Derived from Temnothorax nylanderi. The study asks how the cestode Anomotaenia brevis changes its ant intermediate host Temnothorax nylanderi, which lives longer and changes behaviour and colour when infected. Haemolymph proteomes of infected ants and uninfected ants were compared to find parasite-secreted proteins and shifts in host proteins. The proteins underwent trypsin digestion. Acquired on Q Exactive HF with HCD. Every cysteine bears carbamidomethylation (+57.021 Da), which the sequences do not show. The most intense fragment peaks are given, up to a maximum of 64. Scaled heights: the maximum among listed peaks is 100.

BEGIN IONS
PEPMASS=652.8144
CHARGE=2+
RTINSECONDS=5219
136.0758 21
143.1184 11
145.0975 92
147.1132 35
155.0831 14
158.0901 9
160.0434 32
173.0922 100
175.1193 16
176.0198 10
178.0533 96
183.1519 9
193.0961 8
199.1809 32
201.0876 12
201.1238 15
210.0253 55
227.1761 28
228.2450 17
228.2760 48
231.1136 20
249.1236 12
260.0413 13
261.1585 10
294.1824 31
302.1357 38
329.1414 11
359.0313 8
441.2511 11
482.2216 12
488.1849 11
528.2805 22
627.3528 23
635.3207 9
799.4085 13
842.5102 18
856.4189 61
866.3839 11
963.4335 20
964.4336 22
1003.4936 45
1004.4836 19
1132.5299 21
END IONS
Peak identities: 147.1132 = y1 +K, 294.1824 = y2 +F, 441.2511 = y3 +F, 528.2805 = y4 +S, 627.3528 = y5 +V, 799.4085 = y7 +GD, 856.4189 = y8 +G, 1003.4936 = y9 +F, 1132.5299 = y10 +E, 173.0922 = b2 +TA, 302.1357 = b3 +E, 155.0831 = b2-H2O, 145.0975 = a2, 201.0876 = internal AE
First choice: TAEFGGDVSFFK [secure]
PTMs: none | Elemental formula: C61H85N13O19 | Calculated mass: 1303.6085 Da | Explained intensity: 46% | Source protein: Tyrosine--tRNA ligase (LOC112460670, A0A6J1QFV6) | Protein positions: 280-291 | Precursor neutral mass: 1303.614 Da